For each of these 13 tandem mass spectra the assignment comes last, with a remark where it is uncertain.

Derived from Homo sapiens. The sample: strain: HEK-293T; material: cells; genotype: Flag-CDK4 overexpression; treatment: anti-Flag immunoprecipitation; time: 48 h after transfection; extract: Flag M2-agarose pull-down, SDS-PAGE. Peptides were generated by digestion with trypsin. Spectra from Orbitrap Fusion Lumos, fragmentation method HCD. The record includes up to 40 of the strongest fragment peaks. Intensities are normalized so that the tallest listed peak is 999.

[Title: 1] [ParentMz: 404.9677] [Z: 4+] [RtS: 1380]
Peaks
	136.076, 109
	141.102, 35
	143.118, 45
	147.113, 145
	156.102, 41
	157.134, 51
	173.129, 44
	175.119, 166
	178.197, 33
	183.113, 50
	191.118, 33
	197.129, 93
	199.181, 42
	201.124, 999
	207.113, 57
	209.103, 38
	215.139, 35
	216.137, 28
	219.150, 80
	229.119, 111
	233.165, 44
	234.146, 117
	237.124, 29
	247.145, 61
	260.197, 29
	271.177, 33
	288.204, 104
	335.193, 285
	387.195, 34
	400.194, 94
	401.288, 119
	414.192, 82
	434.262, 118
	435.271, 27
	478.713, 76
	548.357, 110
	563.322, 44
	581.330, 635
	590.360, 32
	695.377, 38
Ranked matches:
#1 AHGHC[Propionamide]LHEIFLLR (70%)
Interpreted peaks: {"y1": 175.119, "b2": 209.103, "y2-17": 271.177, "y2": 288.204, "y3": 401.288, "b7^2": 414.192, "b8^2": 478.713, "y4": 548.357}

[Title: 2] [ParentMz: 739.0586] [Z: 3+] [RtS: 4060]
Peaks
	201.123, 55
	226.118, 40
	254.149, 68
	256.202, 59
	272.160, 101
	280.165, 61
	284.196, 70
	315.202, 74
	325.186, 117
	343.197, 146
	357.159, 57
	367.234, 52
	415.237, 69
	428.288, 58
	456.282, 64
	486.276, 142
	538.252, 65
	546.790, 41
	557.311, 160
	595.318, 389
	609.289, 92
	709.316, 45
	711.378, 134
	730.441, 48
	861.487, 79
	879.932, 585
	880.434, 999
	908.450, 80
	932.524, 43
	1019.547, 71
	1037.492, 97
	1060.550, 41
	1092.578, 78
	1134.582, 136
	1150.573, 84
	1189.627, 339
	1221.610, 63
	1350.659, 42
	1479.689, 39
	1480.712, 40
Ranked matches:
#1 [Carbamidomethyl]-ILMAAPGMAIPPFIMNTLEK (40%)
Interpreted peaks: {"internal APG": 226.118, "a2": 256.202, "b2": 284.196, "internal APGM": 357.159, "b3": 415.237, "b4": 486.276, "y9^2": 546.790, "b5": 557.311, "y10^2": 595.318, "b7": 711.378, "y9": 1092.578, "y10": 1189.627}

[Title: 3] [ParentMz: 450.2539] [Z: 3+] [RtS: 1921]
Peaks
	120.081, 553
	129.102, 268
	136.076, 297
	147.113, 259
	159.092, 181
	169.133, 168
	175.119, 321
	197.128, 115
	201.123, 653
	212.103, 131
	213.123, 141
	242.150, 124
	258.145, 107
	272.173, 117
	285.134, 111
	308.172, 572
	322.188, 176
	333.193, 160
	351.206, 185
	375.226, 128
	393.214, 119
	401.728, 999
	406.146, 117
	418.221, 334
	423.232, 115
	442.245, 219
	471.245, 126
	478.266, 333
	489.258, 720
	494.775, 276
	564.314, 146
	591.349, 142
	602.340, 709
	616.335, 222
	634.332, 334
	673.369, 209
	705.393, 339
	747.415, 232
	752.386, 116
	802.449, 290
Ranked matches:
#1 IH[Carbamidomethyl]PQTIIAGWR (55%)
#2 [Carbamidomethyl]-IHPQTIIAGWR (15%)
Positional isomers that this scan does not fully resolve.
Interpreted peaks, assuming the first: {"imm. W": 159.092, "y1": 175.119, "internal IAG": 242.150, "b2": 308.172, "y3": 418.221, "y4-18": 471.245, "y4": 489.258, "y5": 602.340, "b5": 634.332, "b6": 747.415}

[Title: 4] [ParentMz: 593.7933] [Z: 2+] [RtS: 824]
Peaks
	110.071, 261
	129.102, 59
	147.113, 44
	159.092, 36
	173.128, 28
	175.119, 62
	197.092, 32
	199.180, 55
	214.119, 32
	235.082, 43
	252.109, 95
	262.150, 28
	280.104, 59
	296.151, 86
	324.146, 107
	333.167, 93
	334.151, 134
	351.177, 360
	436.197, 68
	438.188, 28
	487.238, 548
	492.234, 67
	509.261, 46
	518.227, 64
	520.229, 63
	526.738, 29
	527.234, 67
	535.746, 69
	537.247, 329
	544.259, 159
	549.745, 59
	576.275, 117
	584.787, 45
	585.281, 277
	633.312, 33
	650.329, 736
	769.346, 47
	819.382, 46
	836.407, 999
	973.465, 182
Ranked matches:
#1 VNHWLTC[Propionamide]SR (90%)
Elemental formula: C51H79N17O14S; Protein: Unconventional myosin-VI (MYO6, Q9UM54); Organism: Homo sapiens
Interpreted peaks: {"imm. H": 110.071, "imm. W": 159.092, "y1": 175.119, "b2-17": 197.092, "b2": 214.119, "internal NH": 252.109, "y2": 262.150, "internal HW-28": 296.151, "internal HW": 324.146, "b3-18": 333.167, "b3-17": 334.151, "b3": 351.177, "y3": 436.197, "internal NHW": 438.188, "y7^2": 487.238, "b4-17": 520.229, "y8-17^2": 535.746, "y8^2": 544.259, "prec-18^2": 584.787, "prec-17^2": 585.281, "b5-17": 633.312, "y6-17": 819.382, "y6": 836.407, "y7": 973.465}

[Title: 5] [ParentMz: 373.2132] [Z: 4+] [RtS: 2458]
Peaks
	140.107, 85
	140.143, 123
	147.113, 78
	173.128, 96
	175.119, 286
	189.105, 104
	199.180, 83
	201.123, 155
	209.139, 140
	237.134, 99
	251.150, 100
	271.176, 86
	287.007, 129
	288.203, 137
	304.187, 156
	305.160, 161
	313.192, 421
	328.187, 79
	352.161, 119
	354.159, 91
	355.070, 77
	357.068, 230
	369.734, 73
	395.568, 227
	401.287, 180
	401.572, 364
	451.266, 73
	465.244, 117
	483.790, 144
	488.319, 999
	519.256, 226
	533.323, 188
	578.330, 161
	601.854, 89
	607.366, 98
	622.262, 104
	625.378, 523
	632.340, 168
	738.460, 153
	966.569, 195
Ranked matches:
#1 C[Propionamide]LHVDLLHSILR (70%)
Interpreted peaks: {"internal SI-28": 173.128, "y1": 175.119, "internal SI": 201.123, "internal HV-28": 209.139, "internal HV": 237.134, "internal LH": 251.150, "y2-17": 271.176, "y2": 288.203, "y5-18^2": 304.187, "y5^2": 313.192, "internal VDL": 328.187, "internal HVD": 352.161, "y6^2": 369.734, "y3": 401.287, "y10^3": 401.572, "internal LLHS": 451.266, "internal LHVD": 465.244, "y8^2": 483.790, "y4": 488.319, "y9^2": 533.323, "y10^2": 601.854, "y5-18": 607.366, "y5": 625.378, "y6": 738.460, "y8": 966.569}

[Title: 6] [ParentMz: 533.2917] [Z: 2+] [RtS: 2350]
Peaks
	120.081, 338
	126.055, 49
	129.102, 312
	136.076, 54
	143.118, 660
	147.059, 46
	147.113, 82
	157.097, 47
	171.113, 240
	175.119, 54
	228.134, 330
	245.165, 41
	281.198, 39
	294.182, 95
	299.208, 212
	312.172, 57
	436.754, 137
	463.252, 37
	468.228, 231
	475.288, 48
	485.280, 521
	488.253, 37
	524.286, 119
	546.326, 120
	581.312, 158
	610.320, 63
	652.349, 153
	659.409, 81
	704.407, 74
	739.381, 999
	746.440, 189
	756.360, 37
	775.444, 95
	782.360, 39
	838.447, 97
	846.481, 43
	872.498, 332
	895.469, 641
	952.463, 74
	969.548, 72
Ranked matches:
#1 GLGVSALC[Propionamide]FK (90%)
Elemental formula: C48H80N12O13S; Protein: tRNA (34-2'-O)-methyltransferase regulator WDR6 (WDR6, Q9NNW5); Organism: Homo sapiens
Interpreted peaks: {"imm. F": 120.081, "y1-18": 129.102, "a2": 143.118, "y1": 147.113, "internal GV": 157.097, "b2": 171.113, "b3": 228.134, "y2": 294.182, "y3": 468.228, "prec-18^2": 524.286, "y4": 581.312, "y5": 652.349, "y6": 739.381, "y7": 838.447, "y8": 895.469}

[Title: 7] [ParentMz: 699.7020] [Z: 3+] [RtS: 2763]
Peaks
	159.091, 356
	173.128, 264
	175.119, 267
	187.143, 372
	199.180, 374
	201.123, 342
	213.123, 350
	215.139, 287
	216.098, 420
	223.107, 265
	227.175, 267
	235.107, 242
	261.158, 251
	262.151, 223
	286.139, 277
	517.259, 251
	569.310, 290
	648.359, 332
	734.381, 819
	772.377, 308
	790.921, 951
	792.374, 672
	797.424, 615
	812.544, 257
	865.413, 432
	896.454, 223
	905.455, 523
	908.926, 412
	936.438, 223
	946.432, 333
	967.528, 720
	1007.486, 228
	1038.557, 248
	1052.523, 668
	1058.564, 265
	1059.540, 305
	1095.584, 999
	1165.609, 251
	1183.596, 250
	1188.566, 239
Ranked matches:
#1 TTTNVLGDSLGAGIVEH[Carbamidomethyl]LSR (70%)
Interpreted peaks: {"internal SL-28": 173.128, "y1": 175.119, "internal SL": 201.123, "internal TN": 216.098, "y2": 262.151, "b3-18": 286.139, "b5": 517.259, "y4": 569.310, "y12^2": 648.359, "y14^2": 734.381, "y15^2": 790.921, "y6": 797.424, "y8": 967.528, "y9": 1038.557, "b11": 1059.540, "y10": 1095.584}

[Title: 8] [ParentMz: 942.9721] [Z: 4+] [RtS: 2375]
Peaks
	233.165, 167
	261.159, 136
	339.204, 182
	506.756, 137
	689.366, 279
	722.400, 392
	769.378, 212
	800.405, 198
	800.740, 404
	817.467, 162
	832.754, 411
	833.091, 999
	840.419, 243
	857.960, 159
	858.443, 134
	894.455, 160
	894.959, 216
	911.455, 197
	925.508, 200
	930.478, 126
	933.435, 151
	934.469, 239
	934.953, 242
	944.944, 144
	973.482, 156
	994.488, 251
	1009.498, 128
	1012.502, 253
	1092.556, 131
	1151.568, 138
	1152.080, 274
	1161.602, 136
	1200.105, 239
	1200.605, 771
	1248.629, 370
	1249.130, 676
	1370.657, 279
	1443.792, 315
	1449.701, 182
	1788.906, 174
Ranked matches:
#1 IFPPETSASVAATPPPSTASAPAAVN[Deamidated]SSASADKPLSNMK (40%)
Interpreted peaks: {"a2": 233.165, "b2": 261.159, "internal PAAV": 339.204, "y6": 689.366, "y25^3": 800.740, "y7": 817.467, "y26^3": 833.091, "y18^2": 894.959, "y19^2": 930.478, "y21^2": 1009.498, "y24^2": 1152.080, "y11": 1161.602, "y25^2": 1200.605, "y12": 1248.629, "y26^2": 1249.130, "y29^2": 1370.657, "y18": 1788.906}

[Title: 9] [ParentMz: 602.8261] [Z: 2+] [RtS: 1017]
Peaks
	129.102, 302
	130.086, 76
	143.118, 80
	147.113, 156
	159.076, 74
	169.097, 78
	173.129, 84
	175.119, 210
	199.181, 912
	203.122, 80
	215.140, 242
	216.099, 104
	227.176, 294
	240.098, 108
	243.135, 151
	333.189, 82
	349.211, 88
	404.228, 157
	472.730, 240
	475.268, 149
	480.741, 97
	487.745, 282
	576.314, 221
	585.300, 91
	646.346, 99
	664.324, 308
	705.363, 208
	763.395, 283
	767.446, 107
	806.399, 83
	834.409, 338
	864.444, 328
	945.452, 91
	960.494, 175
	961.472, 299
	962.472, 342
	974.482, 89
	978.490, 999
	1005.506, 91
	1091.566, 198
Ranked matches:
#1 LLNTVE[Carbamidomethyl]ETTK (35%)
#2 LLNTVEE[Carbamidomethyl]TTK (35%)
Positional isomers that this scan does not fully resolve.
Interpreted peaks, assuming the first: {"y1-18": 129.102, "y1-17": 130.086, "y1": 147.113, "a2": 199.181, "internal NT": 216.099, "b2": 227.176, "y3": 349.211, "y8-18^2": 480.741, "y5": 664.324, "y6": 763.395, "y7": 864.444, "y8-17": 961.472, "y8-17 isotope": 962.472, "y8": 978.490, "y9": 1091.566}

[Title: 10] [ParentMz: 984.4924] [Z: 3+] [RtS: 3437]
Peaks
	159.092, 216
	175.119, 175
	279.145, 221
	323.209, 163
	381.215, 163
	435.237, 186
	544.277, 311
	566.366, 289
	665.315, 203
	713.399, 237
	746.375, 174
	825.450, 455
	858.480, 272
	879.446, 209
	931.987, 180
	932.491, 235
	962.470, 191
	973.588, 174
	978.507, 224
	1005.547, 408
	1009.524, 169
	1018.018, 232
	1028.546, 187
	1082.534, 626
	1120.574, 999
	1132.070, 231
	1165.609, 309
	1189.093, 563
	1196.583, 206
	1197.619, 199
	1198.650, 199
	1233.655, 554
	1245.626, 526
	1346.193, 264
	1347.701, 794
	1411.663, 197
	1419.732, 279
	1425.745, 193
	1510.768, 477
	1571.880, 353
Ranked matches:
#1 SC[Propionamide]TVLNVEGDALGAGLLQNYVDRTESR (35%)
Interpreted peaks: {"y1": 175.119, "y17^2": 931.987, "y17^2 isotope": 932.491, "y19^2": 1018.018, "y20^2": 1082.534, "y21^2": 1132.070, "y22^2": 1189.093, "y23^2": 1245.626}

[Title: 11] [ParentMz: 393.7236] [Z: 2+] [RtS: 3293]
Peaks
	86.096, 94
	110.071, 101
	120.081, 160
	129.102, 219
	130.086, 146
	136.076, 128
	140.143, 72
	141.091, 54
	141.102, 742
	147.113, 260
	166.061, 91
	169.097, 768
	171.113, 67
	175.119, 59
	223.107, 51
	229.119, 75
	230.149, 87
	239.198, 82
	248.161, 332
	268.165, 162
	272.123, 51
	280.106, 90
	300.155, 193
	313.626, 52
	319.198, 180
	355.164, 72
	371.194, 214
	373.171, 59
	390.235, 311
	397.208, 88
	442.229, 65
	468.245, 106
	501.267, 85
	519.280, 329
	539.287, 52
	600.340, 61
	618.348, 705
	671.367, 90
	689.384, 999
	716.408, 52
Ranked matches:
#1 PAVEAATK (99%)
Elemental formula: C34H59N9O12; Protein: Spectrin beta chain, non-erythrocytic 1 (SPTBN1, Q01082); Organism: Homo sapiens
Interpreted peaks: {"y1-18": 129.102, "y1-17": 130.086, "a2": 141.102, "y1": 147.113, "b2": 169.097, "internal AV": 171.113, "internal VE": 229.119, "y2-18": 230.149, "y2": 248.161, "b3": 268.165, "internal EAA": 272.123, "internal AVE": 300.155, "y3": 319.198, "internal AVEA": 371.194, "internal EAAT": 373.171, "y4": 390.235, "b4": 397.208, "b5": 468.245, "y5-18": 501.267, "y5": 519.280, "b6": 539.287, "y6-18": 600.340, "y6": 618.348, "y7-18": 671.367, "y7": 689.384}

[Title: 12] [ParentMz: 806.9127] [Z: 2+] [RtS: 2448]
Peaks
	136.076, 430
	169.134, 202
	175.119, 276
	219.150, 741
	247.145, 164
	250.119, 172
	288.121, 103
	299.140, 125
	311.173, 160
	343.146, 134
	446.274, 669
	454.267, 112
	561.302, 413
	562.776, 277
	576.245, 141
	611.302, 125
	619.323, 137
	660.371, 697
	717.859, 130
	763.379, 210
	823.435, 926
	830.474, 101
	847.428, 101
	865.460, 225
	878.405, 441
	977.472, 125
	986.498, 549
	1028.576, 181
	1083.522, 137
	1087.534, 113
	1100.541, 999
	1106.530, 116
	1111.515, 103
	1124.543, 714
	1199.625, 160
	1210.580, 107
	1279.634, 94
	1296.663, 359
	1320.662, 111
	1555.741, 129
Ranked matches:
#1 C[Propionamide]PAAGNPTPSISWLK (35%)
Interpreted peaks: {"b3": 343.146, "y3": 446.274, "y7": 830.474, "y9": 1028.576, "y11": 1199.625}

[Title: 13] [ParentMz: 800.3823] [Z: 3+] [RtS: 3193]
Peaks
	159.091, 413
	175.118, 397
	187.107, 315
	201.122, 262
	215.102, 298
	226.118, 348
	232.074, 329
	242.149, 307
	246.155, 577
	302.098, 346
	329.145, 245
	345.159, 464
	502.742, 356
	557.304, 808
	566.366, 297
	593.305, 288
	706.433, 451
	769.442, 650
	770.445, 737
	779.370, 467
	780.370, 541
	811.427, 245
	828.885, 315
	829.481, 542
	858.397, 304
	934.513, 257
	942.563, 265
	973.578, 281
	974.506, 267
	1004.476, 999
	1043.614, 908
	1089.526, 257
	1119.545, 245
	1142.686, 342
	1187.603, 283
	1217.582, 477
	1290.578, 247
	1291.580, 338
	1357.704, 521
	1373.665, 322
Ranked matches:
#1 SPGTWTIYFEGADYESH[Carbamidomethyl]LLR (25%)
#2 SPGTWTIYFEGADYE[Carbamidomethyl]SHLLR (15%)
Positional isomers that this scan does not fully resolve.
Interpreted peaks, assuming the first: {"imm. W": 159.091, "y1": 175.118, "y6": 811.427, "y13^2": 828.885, "y7": 974.506, "y8": 1089.526, "y10": 1217.582}